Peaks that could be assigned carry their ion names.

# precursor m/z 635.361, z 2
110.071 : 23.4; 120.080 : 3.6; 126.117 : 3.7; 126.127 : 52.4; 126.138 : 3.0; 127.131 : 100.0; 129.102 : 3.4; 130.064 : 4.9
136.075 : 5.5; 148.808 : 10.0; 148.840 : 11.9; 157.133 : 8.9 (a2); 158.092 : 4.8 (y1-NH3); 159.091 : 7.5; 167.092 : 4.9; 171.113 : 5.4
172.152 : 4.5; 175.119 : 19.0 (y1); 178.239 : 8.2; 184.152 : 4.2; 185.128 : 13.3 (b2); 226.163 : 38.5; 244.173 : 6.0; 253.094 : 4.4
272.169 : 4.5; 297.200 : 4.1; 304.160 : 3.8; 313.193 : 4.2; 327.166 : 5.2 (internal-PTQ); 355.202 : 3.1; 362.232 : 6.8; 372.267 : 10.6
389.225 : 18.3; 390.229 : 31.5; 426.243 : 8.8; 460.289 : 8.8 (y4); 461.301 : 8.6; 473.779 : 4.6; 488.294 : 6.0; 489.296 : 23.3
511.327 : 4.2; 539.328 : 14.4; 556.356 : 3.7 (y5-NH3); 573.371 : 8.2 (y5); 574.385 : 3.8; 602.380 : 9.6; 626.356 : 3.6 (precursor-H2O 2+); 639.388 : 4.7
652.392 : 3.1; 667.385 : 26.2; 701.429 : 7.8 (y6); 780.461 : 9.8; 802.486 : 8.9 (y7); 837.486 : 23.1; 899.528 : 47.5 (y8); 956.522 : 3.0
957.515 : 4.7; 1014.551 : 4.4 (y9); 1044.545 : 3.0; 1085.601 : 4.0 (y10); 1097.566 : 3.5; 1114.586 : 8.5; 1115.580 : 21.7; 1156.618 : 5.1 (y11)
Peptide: IAADPTQLSVVR
Probability: 99%
Molecular formula: C55H96N16O18; Explained intensity: 21%; Protein: ATP-binding protein (KCV87_28655, A0AA45L4L5); Protein positions: 24-35; Order taken from the database: S9-V11

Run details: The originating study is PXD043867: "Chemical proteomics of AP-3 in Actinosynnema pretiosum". The sample comes from Actinosynnema pretiosum. Recorded for this sample: strain: ATCC 31280; material: mycelium cell lysate; genotype: wild type; extract: photoaffinity probe pull-down, streptavidin enrichment; tmt mix: dead-YNE control probe (126) and QG-YNE AP-3 probe (127). Protease used: trypsin. Spectra from Orbitrap Fusion Lumos, fragmentation method HCD.